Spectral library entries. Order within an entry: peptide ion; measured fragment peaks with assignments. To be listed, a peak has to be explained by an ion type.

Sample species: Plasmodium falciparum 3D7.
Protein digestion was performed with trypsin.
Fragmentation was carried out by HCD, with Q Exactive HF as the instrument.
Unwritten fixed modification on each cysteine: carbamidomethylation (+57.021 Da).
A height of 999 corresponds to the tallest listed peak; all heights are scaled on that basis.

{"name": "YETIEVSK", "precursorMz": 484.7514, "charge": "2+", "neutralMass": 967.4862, "mz_values": [72.08,74.06,84.05,84.08,86.10,102.06,129.10,130.09,136.08,147.11,187.11,187.14,215.14,216.14,234.15,243.13,265.12,293.11,326.17,333.21,344.18,444.24,462.25,575.34,676.39], "intensity_values": [508,38,122,287,485,93,415,148,999,173,32,103,88,29,151,43,239,64,39,99,94,41,65,32,137], "label": ["immonium V","immonium T","immonium E-H2O","immonium K-NH3","immonium L/I","immonium E","y(1)-H2O","y(1)-NH3","immonium Y","y(1)","internal VS","internal TI-CO","internal TI","y(2)-H2O","y(2)","internal IE","a(2)","b(2)","internal ETI-H2O","y(3)","internal ETI","y(4)-H2O","y(4)","y(5)","y(6)"]}
Conf.: firm

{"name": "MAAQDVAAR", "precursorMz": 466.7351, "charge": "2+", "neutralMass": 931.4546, "mz_values": [72.08,84.05,88.04,101.07,104.05,112.09,115.09,143.08,158.09,175.09,175.12,200.10,203.09,244.09,246.16,274.12,315.13,317.19,321.17,343.16,416.26,531.29,642.32,659.35,730.39,784.39,801.42], "intensity_values": [366,142,57,173,808,90,117,92,107,999,434,130,681,69,65,171,54,276,132,61,591,568,168,342,614,56,350], "label": ["immonium V","immonium Q-NH3","immonium D","immonium Q","immonium M","immonium R-NH3","internal AA-CO","internal AA","y(1)-NH3","a(2)","y(1)","internal AQ","b(2)","internal QD","y(2)","b(3)","internal AQD","y(3)","y(6)-H2O(2+)","internal QDV","y(4)","y(5)","y(6)-NH3","y(6)","y(7)","y(8)-NH3","y(8)"]}
Conf.: firm